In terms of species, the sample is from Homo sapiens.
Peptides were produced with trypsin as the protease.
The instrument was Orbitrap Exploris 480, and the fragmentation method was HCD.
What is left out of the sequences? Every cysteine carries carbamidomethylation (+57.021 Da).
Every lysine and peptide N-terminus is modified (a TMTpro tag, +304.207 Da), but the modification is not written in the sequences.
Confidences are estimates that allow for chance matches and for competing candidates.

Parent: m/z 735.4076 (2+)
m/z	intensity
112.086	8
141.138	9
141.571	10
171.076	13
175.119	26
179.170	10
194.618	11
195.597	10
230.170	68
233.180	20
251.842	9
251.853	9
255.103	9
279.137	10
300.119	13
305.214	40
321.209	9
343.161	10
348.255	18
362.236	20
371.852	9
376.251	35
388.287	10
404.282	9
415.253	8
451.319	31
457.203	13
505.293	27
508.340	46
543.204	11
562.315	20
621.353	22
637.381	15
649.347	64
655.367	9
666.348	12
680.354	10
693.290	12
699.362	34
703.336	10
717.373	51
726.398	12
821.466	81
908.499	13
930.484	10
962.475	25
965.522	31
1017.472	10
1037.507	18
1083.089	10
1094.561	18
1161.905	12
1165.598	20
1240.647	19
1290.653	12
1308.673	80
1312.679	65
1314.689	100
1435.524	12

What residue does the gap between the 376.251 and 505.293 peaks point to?
The difference is 129.042, which corresponds to glutamate (E), residue mass 129.043.

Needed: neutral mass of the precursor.
From (m/z − 1.00728) × 2 we get 1468.801 Da.

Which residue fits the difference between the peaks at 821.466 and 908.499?
The gap comes to 87.033. The residue that fits is serine (S), residue mass 87.032.

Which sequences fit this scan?
AEGSPSEGK, confident

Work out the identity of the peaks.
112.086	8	unknown
141.138	9	unknown
141.571	10	unknown
171.076	13	unknown
175.119	26	unknown
179.170	10	unknown
194.618	11	unknown
195.597	10	unknown
230.170	68	unknown
233.180	20	unknown
251.842	9	unknown
251.853	9	unknown
255.103	9	unknown
279.137	10	unknown
300.119	13	unknown
305.214	40	whole tag
321.209	9	unknown
343.161	10	unknown
348.255	18	a1
362.236	20	unknown
371.852	9	unknown
376.251	35	b1
388.287	10	unknown
404.282	9	unknown
415.253	8	unknown
451.319	31	y1
457.203	13	unknown
505.293	27	b2
508.340	46	y2
543.204	11	unknown
562.315	20	b3
621.353	22	a4
637.381	15	y3
649.347	64	b4
655.367	9	unknown
666.348	12	unknown
680.354	10	unknown
693.290	12	unknown
699.362	34	unknown
703.336	10	unknown
717.373	51	unknown
726.398	12	precursor-H2O 2+
821.466	81	y5
908.499	13	y6
930.484	10	unknown
962.475	25	b7
965.522	31	y7
1017.472	10	unknown
1037.507	18	unknown
1083.089	10	unknown
1094.561	18	y8
1161.905	12	unknown
1165.598	20	unknown
1240.647	19	unknown
1290.653	12	unknown
1308.673	80	unknown
1312.679	65	unknown
1314.689	100	unknown
1435.524	12	unknown

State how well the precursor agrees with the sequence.
That is an error of -0.8 ppm, since the calculated m/z is 735.4082.

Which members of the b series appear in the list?
b1, b2, b3, b4 and b7.

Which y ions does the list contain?
y1, y2, y3, y5, y6, y7 and y8.